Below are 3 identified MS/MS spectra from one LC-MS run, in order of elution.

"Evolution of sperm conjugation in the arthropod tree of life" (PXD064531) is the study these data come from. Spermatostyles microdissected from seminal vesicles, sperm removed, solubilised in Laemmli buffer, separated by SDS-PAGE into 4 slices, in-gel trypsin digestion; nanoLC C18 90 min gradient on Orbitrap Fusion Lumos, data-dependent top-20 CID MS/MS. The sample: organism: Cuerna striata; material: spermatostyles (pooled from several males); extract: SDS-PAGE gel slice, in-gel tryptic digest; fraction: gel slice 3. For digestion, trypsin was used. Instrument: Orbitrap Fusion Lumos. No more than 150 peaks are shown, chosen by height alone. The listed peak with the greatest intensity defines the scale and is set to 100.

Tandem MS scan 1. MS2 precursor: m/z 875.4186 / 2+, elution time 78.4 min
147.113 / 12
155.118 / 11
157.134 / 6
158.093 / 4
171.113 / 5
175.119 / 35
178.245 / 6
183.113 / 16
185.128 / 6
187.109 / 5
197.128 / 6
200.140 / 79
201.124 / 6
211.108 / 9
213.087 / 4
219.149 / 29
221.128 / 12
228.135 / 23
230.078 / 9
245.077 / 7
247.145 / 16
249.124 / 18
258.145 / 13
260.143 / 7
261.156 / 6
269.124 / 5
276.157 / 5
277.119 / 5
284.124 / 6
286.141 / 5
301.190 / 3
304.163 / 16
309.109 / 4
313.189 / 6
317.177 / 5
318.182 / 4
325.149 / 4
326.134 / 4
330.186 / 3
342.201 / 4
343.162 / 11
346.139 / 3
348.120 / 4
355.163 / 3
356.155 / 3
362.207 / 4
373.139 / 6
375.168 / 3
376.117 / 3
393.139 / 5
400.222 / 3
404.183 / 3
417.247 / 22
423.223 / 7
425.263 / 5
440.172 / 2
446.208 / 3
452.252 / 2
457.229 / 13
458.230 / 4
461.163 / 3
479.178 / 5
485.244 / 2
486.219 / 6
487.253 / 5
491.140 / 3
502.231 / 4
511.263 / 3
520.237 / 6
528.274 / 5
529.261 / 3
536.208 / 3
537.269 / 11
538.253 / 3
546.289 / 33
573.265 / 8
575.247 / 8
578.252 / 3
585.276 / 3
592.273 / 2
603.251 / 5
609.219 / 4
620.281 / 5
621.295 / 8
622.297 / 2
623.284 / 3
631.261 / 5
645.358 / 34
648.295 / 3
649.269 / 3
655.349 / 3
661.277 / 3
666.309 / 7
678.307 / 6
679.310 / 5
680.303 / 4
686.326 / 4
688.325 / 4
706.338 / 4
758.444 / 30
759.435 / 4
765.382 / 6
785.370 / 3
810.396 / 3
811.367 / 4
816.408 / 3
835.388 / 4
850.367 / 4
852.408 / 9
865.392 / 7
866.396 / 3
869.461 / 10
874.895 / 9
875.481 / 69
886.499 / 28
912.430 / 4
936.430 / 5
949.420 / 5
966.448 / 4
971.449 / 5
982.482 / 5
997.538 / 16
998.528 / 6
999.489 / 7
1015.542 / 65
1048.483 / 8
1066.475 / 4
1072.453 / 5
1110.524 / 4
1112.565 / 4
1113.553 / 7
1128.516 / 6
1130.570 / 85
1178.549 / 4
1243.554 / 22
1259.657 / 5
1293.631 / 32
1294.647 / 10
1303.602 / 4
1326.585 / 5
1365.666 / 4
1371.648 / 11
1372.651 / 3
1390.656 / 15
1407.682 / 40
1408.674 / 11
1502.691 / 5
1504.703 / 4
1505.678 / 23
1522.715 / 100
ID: FVMKDEFSVENFEK as its M+1 isotope (high, 99%)
Modified residues: none
Fragment ions:
y1	147.113
a2	219.149
b2	247.145
y2-H2O	258.145
y2	276.157
y3	423.223
y4-NH3	520.237
y4	537.269
b5	621.295
b5+i	622.297
y5-H2O	648.295
y5	666.309
y11^2	686.326
y6	765.382
y7-NH3	835.388
y7	852.408
b8-H2O	966.448
y8	999.489
b9-NH3	1066.475
y9-H2O	1110.524
y9	1128.516
y10	1243.554
b11	1326.585
y11	1371.648
y11+i	1372.651
y12	1502.691

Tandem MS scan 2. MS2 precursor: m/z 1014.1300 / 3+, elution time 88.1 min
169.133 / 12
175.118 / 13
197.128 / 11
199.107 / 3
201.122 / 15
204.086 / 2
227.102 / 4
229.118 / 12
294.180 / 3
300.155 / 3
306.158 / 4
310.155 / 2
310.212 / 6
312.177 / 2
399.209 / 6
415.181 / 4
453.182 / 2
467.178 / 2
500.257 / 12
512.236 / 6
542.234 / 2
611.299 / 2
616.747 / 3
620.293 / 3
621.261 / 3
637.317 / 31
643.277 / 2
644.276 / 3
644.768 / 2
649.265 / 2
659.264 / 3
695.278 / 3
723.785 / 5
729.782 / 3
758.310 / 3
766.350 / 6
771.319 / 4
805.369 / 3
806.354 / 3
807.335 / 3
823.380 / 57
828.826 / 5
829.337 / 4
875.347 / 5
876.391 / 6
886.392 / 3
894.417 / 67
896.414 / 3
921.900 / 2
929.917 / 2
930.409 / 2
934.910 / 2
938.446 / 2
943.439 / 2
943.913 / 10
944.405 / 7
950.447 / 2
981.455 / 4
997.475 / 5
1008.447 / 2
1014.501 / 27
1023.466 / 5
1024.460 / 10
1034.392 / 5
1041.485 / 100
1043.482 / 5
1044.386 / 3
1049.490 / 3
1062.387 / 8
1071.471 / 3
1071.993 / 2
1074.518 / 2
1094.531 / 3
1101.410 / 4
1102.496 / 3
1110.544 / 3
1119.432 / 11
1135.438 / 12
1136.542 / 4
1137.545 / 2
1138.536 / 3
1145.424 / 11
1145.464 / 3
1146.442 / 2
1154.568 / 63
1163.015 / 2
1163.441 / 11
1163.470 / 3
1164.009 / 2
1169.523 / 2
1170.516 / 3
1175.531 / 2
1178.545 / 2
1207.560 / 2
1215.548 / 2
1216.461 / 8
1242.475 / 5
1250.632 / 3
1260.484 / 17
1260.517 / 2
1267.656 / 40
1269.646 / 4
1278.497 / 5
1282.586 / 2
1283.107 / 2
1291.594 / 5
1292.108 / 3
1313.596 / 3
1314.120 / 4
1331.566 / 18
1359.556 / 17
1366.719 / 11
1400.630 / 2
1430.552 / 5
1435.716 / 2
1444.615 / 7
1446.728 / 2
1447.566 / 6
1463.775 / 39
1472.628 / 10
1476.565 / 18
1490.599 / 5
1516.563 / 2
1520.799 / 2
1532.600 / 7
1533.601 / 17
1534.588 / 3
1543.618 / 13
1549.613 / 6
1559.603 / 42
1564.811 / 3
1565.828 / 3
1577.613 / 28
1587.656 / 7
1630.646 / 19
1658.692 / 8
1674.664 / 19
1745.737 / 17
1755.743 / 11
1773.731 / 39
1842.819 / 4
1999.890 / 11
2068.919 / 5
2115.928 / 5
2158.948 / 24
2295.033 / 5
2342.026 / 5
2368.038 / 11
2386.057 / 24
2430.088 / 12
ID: DLADPVPEPC(cam)QSETPVLLFAGEHTSHR plus a calcium ion in place of two protons (+37.947 Da), site not determined (fairly high, 90%)
Fragment ions:
internal PV-CO	169.133
y1	175.118
internal PV	197.128
internal TP	199.107
a2	201.122
b2	229.118
internal PVP	294.180
b3	300.155
y5-H2O^2	310.155
internal PVL	310.212
y2	312.177
y3	399.209
b4	415.181
y4	500.257
b5	512.236
b6	611.299
y5-NH3	620.293
y5	637.317
y6	766.350
y7-H2O	805.369
y7-NH3	806.354
y7	823.380
b8	875.347
y8	894.417
prec-NH3^3	1008.447
y9-H2O	1023.466
y9-NH3	1024.460
y9	1041.485
y19-H2O^2	1074.518
y10	1154.568
y21^2	1215.548
b11-H2O	1242.475
y11-NH3	1250.632
b11	1260.484
y11	1267.656
y23^2	1313.596
y12	1366.719
y13-NH3	1446.728
y13	1463.775
b13	1476.565
a14	1549.613
b14-H2O	1559.603
y14	1564.811
y14+i	1565.828
b14	1577.613
b15	1674.664
a16	1745.737
b16-H2O	1755.743
b16	1773.731
b18	1999.890
b22-H2O	2386.057
y21	2430.088

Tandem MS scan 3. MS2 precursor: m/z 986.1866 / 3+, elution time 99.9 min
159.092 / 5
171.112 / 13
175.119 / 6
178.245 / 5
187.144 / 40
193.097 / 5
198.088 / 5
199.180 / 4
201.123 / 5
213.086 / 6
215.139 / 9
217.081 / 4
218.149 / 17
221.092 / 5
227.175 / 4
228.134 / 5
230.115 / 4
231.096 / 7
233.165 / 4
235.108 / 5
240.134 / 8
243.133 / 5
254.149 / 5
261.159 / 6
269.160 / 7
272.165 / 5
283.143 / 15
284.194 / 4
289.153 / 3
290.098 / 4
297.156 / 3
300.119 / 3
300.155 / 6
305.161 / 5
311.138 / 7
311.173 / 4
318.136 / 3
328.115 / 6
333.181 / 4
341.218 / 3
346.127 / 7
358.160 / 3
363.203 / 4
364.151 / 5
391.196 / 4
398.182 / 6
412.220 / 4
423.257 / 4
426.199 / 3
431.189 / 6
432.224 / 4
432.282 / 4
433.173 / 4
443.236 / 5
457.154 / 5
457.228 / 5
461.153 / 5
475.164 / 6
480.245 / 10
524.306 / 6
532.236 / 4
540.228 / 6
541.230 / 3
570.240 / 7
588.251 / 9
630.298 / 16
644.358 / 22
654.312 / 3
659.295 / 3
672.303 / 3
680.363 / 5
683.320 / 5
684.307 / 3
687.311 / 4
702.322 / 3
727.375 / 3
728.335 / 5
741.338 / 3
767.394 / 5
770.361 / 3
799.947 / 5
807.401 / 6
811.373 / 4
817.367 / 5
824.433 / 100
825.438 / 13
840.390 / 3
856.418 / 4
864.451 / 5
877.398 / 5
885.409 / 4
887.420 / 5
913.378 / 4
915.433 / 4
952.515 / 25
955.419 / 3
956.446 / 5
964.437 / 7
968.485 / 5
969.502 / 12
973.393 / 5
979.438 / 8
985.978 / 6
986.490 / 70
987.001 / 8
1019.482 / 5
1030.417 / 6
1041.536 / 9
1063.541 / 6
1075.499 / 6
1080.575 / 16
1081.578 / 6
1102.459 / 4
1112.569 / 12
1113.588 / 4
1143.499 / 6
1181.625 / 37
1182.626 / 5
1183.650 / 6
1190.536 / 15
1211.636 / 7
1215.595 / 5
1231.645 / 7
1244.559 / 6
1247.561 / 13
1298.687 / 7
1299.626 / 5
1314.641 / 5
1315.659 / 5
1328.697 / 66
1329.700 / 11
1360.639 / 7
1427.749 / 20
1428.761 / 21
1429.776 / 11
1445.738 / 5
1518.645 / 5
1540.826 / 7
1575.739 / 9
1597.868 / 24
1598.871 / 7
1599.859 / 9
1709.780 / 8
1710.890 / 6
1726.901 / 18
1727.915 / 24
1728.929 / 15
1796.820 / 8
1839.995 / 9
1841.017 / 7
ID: TLGGTVEDTELIEGLVFTQKPANVNGPR as its M+1 isotope (fairly high, 90%)
Modified residues: none
Fragment ions:
y1	175.119
a2	187.144
b2	215.139
internal LGG	228.134
b3-H2O	254.149
b3	272.165
internal IEG	300.155
b4-H2O	311.173
b5-H2O	412.220
y4-NH3	426.199
y4	443.236
internal EDTE	475.164
y7	727.375
y8-NH3	807.401
y8	824.433
y8+i	825.438
y9	952.515
y10-NH3	1063.541
y10	1080.575
y10+i	1081.578
y11	1181.625
y11+i	1182.626
b12-H2O	1211.636
y12	1328.697
y12+i	1329.700
y13	1427.749
y13+i	1428.761
y13+2i	1429.776
y14	1540.826
y15	1597.868
y15+i	1598.871
y16	1726.901
y16+i	1727.915
y16+2i	1728.929
y17	1839.995